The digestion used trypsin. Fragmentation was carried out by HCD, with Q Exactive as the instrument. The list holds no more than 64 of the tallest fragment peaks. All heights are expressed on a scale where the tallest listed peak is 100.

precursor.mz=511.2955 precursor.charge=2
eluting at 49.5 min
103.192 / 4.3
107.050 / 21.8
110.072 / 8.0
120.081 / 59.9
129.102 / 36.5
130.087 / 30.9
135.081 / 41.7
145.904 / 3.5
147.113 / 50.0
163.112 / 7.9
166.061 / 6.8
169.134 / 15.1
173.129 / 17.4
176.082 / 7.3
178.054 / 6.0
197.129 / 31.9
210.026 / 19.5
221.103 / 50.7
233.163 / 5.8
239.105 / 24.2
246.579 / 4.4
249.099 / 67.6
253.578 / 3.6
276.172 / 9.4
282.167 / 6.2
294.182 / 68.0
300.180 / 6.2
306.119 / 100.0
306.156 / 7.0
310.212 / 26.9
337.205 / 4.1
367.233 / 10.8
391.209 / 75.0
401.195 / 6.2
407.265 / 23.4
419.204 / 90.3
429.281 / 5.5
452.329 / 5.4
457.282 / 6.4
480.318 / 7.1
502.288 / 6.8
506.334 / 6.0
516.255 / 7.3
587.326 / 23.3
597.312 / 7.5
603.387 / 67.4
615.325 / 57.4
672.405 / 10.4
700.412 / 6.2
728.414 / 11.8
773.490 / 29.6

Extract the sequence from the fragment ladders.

Converting the precursor at m/z 511.2955 (2+) to neutral mass gives 1020.576 Da.

From a start of water plus a proton (19.018), the y ions read from the C-terminal end:
y1 147.113: +128.095 = K
y2 294.182: +147.069 = F
y3 407.265: +113.083 = L/I
y4 506.334: +99.069 = V
y5 603.387: +97.053 = P
y7 773.490: +170.103 = a gap that could be A + V, or G + L/I
From: last y ion; to: whole peptide (MH+); difference: 248.09 = a gap that could be M(+15.99) + T

Take a proton (1.007) as the start and read the b series from the N-terminus:
b2 249.099: +248.092 = a gap that could be M(+15.99) + T
b3 306.119: +57.020 = G
b4 419.204: +113.085 = L/I
b5 516.255: +97.051 = P
b6 615.325: +99.070 = V
b7 728.414: +113.089 = L/I
From the final b ion to the full peptide (MH+, water subtracted): 275.16 = a gap that could be F + K

Putting the steps together: [248.092]GLPVLFK. This is not a full sequence. I and L are not distinguished.

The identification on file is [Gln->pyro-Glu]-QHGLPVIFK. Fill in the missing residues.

248.092 Da is [Gln->pyro-Glu]-QH, whose residues add up to 248.091.
Peptide mass: 1020.576 Da (calculated).

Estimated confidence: 99%
Matched peaks: 147.113 y1, 294.182 y2, 407.265 y3, 506.334 y4, 603.387 y5, 773.490 y7, 249.099 b2, 306.119 b3, 419.204 b4, 516.255 b5, 615.325 b6, 728.414 b7, 129.102 y1-H2O, 130.087 y1-NH3, 276.172 y2-H2O, 401.195 b4-H2O, 597.312 b6-H2O, 221.103 a2, 391.209 a4, 587.326 a6, 700.412 a7, 502.288 p-H2O^2+, 169.134 int PV-CO, 197.129 int PV, 310.212 int LPV, 367.233 int GLPV, 457.282 int PVIF, 110.072 imm H, 120.081 imm F